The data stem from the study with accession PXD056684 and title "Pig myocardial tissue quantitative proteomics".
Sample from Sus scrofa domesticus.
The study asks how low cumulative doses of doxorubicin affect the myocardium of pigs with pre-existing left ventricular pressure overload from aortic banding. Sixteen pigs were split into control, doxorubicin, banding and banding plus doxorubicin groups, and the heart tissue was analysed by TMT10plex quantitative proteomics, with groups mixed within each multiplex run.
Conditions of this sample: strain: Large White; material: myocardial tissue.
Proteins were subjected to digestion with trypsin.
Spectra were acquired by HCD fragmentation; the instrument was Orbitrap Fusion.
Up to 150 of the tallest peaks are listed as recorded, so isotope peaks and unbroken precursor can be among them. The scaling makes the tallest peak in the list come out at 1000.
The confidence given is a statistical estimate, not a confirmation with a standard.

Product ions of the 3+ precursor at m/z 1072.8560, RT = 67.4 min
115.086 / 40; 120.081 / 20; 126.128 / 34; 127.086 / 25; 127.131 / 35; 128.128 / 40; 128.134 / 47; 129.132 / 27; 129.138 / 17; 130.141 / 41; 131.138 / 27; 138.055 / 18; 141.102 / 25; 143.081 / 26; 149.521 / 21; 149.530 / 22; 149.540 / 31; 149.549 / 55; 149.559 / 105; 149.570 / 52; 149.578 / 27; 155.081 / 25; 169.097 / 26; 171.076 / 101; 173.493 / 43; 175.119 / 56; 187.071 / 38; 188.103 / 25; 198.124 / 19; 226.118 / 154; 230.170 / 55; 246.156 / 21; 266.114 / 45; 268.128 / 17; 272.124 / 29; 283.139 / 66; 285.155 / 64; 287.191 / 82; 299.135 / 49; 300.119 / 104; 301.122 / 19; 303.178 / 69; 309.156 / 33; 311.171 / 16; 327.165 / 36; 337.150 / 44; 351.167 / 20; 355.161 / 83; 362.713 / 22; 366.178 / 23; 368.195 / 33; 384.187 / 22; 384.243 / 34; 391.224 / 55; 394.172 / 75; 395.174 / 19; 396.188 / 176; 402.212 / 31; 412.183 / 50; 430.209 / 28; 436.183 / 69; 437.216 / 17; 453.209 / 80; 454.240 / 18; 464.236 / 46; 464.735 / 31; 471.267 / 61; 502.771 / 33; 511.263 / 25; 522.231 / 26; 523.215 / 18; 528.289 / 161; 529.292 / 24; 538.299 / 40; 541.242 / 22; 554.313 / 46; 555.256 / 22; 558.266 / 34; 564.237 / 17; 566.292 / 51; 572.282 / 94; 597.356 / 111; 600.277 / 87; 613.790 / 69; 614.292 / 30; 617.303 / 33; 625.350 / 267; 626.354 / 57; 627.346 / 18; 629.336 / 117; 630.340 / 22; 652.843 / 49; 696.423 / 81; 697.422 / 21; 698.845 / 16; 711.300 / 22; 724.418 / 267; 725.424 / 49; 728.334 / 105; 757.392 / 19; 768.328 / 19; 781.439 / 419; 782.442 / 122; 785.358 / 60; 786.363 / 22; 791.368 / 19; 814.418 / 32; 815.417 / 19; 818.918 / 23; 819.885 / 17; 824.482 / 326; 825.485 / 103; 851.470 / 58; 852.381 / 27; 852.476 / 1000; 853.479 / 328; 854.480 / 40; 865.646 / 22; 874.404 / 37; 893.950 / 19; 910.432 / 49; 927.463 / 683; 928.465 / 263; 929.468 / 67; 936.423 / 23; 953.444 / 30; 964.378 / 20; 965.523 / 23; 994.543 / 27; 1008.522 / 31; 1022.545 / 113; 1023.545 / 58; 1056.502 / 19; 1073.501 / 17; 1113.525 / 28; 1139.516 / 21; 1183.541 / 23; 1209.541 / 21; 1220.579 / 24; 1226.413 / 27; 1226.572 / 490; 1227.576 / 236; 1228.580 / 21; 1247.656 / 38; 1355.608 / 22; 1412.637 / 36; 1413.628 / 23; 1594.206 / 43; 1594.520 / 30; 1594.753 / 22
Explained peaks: y1 (175.119) | y2 (246.156) | y3 (303.178) | y5 (471.267) | y6 (528.289) | y7 (629.336) | y8 (757.392) | y9 (814.418) | y10 (927.463) | y10(2+) (464.236) | y11 (1056.502) | y12 (1113.525) | y13 (1226.572) | y13(2+) (613.790) | y14 (1355.608) | y15 (1412.637) | b1 (287.191) | b2 (384.243) | b4 (554.313) | b5 (625.350) | b6 (724.418) | b7 (781.439) | b8 (852.476) | b9 (965.523) | b10 (1022.545) | b12 (1247.656) | y5-NH3 (454.240) | y6-NH3 (511.263) | y10-NH3 (910.432) | y13-NH3 (1209.541) | y19-H2O(2+) (874.404) | a5 (597.356) | a6 (696.423) | a8 (824.482) | GP-CO internal (127.086) | PA-CO internal (141.102) | P[Oxidation]G-CO internal (143.081) | GP internal (155.081) | PA internal (169.097) | P[Oxidation]G internal (171.076) | GE internal (187.071) | PQ-CO internal (198.124) | PQ internal (226.118) | PP[Oxidation]G internal (268.128) | GPQ internal (283.139) | GAVG internal (285.155) | P[Oxidation]GQ internal (299.135) | GEP[Oxidation] internal (300.119) | TGPA internal (327.165) | PAGE internal (355.161) | QTGP internal (384.187) | P[Oxidation]GPQ internal (396.188) | PQGF internal (430.209) | P[Oxidation]GPQG internal (453.209) | PQGFQ internal (558.266) | P[Oxidation]GPQGF internal (600.277) | Imm-F (120.081) | whole tag (230.170) | reporter (126.128) | reporter (127.131) | reporter (128.128) | reporter (128.134) | reporter (129.132) | reporter (129.138) | reporter (130.141) | reporter (131.138) | GEP[Oxidation] internal isotope (301.122) | y10(2+) isotope (464.735) | y6 isotope (529.292) | y13(2+) isotope (614.292) | b5 isotope (626.354) | y7 isotope (630.340) | a6 isotope (697.422) | b6 isotope (725.424) | b7 isotope (782.442) | y9 isotope (815.417) | a8 isotope (825.485) | b8 isotope (853.479) | b8 2nd isotope (854.480) | y10 isotope (928.465) | y10 2nd isotope (929.468) | b10 isotope (1023.545) | y13 isotope (1227.576) | y13 2nd isotope (1228.580) | y15 isotope (1413.628)
Sequences that fit: {"[TMT6plex]-GPP[Oxidation]GAVGAP[Oxidation]GPQGFQGPAGEP[Oxidation]GEP[Oxidation]GQTGPAGAR": "75%"}
Precursor neutral mass: 3215.546 Da